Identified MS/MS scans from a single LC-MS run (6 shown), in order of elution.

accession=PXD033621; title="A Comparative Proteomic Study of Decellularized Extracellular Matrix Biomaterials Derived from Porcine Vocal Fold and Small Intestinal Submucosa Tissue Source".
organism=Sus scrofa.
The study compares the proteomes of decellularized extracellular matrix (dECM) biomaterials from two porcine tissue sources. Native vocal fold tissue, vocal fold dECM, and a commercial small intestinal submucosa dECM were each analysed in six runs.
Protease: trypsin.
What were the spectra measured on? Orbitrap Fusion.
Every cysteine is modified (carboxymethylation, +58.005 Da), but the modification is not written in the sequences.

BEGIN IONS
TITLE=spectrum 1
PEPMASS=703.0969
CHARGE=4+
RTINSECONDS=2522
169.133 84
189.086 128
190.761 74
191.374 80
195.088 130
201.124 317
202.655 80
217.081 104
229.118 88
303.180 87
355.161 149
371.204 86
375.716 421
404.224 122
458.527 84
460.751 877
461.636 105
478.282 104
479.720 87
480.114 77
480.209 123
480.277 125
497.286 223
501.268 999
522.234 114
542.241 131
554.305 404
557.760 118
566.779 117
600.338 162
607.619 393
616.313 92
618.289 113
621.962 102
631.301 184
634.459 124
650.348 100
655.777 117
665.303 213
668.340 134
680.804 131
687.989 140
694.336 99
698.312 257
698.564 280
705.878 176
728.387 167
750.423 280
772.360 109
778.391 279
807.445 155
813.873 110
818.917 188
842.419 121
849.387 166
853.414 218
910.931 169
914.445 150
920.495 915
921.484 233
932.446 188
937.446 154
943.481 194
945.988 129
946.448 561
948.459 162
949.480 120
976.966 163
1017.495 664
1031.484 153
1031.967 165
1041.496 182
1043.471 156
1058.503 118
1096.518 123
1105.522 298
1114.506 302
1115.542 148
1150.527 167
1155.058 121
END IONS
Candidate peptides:
1. LGHGLLSGEYSKPAPESGDGEQVPEQK: 0.90
Labelled peaks: 355.161: PEQ internal; 478.282: b5; 501.268: y4; 600.338: y5; 705.878: b14^2; 728.387: y6; 818.917: b16^2; 853.414: b17-18^2; 914.445: y8; 948.459: b19^2; 976.966: b20^2; 1041.496: b21^2; 1096.518: b22-18^2; 1105.522: b22^2; 1155.058: b23^2

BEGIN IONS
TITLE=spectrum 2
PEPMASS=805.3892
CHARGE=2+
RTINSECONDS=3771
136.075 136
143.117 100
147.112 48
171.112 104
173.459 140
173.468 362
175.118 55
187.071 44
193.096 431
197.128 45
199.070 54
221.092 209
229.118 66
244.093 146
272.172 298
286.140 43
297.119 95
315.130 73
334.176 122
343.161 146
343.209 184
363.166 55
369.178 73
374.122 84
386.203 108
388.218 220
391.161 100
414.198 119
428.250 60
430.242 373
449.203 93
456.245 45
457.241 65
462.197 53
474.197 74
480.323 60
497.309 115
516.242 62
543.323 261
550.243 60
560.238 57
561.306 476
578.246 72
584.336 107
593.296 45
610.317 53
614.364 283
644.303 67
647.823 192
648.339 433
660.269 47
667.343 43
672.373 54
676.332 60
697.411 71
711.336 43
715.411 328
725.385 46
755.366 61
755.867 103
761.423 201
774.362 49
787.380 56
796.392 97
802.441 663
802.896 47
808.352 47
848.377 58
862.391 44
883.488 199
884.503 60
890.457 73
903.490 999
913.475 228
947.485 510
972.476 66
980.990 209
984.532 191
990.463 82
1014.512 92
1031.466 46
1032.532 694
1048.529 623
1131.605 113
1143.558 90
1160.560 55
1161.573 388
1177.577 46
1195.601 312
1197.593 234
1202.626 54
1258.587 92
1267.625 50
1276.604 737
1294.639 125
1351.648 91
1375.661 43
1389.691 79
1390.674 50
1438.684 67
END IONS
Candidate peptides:
1. GYLDEETSTALSAPR: 0.99
Labelled peaks: 136.075: imm Y; 175.118: y1; 193.096: a2; 221.092: b2; 229.118: LD internal; 272.172: y2; 334.176: b3; 343.209: y3; 374.122: DEE internal; 430.242: y4; 449.203: b4; 543.323: y5; 560.238: b5-18; 578.246: b5; 614.364: y6; 715.411: y7; 796.392: parent-18^2; 802.441: y8; 903.490: y9; 1014.512: y10-18; 1032.532: y10; 1143.558: y11-18; 1161.573: y11; 1258.587: y12-18; 1276.604: y12; 1389.691: y13

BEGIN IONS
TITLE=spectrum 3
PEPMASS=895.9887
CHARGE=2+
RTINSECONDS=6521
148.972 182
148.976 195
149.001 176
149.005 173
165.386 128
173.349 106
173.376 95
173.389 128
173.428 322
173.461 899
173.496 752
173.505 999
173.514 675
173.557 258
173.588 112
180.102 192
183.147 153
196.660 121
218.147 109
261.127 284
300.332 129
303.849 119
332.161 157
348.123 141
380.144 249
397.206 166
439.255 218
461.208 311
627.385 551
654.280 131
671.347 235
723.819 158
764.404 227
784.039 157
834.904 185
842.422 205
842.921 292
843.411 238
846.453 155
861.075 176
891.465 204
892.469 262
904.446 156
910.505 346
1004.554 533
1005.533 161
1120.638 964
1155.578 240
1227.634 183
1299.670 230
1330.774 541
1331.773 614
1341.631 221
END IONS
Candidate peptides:
1. IM(ox)AEPIPLPADPLELR: 0.90
Labelled peaks: 261.127: b2; 332.161: b3; 348.123: M(ox)AE internal; 397.206: b4-64; 461.208: b4; 627.385: y5; 671.347: b6; 910.505: y8; 1120.638: y10; 1330.774: y12; 1331.773: y12 M+1

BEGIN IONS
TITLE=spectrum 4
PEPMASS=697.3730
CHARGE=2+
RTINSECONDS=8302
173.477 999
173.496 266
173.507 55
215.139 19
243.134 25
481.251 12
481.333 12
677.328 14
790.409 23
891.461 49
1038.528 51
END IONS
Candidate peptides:
1. ELIFTLCDLIR: 0.90
Labelled peaks: 215.139: a2; 243.134: b2; 677.328: y5; 790.409: y6; 891.461: y7; 1038.528: y8

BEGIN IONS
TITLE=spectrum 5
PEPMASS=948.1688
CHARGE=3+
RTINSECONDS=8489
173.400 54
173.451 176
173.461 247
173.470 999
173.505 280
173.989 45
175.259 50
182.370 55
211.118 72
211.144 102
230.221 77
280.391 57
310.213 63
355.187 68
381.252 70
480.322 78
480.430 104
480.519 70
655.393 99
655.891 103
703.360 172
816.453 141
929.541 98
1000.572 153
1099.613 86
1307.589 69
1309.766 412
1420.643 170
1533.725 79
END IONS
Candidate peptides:
1. LLNQLQYCEEAGIPLVAIIGEQELK: 0.90
Labelled peaks: 310.213: PLV internal; 381.252: GIPL internal; 655.393: y12^2; 655.891: y12^2 M+1; 703.360: y6; 816.453: y7; 929.541: y8; 1000.572: y9; 1309.766: y12; 1420.643: b12; 1533.725: b13

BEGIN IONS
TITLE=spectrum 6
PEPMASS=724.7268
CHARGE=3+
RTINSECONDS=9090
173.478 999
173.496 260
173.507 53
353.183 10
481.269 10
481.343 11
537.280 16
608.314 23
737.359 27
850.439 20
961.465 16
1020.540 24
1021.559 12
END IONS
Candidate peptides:
1. EQLLEALQNLGLLEAGSFAR: 0.90
Labelled peaks: 353.183: b3-18; 537.280: y5; 608.314: y6; 737.359: y7; 850.439: y8; 1020.540: y10